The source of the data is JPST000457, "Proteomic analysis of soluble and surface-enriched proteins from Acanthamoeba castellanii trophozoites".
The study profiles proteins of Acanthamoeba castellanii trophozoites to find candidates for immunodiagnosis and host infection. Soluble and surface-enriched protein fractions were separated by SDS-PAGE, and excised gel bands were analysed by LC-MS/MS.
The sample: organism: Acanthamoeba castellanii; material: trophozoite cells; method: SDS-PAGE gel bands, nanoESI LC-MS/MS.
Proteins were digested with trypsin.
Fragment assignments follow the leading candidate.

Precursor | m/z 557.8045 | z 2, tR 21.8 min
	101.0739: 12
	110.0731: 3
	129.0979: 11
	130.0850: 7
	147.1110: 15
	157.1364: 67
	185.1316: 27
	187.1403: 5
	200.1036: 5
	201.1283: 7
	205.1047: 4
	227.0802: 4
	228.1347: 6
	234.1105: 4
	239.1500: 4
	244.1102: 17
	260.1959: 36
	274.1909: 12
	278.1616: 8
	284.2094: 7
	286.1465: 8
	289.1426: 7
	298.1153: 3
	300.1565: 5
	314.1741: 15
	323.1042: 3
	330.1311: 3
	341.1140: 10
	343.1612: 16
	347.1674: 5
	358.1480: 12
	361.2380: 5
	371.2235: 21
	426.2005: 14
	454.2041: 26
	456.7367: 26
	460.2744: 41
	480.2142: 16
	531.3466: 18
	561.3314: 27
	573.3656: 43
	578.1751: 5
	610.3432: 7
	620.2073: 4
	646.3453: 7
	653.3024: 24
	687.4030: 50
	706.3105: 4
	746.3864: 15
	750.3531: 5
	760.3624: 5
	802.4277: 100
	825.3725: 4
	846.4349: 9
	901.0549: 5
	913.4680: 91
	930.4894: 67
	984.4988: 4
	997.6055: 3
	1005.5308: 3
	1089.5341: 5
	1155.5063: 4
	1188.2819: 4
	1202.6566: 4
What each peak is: 101.0739 = imm. Q, 130.0850 = y1-17, 147.1110 = y1, 157.1364 = a2, 185.1316 = b2, 228.1347 = NL internal, 260.1959 = y2, 314.1741 = LAE internal, 343.1612 = DNL internal, 371.2235 = y3-18, 456.7367 = y8-18^2+, 460.2744 = y4, 573.3656 = y5, 687.4030 = y6, 802.4277 = y7, 913.4680 = y8-17, 930.4894 = y8
Putative peptide: ALQDNLAEIK [high]
Precursor error: -7.7 ppm
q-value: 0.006
Precursor neutral mass: 1113.594 Da
Order taken from the database: A1-L2, A7-E8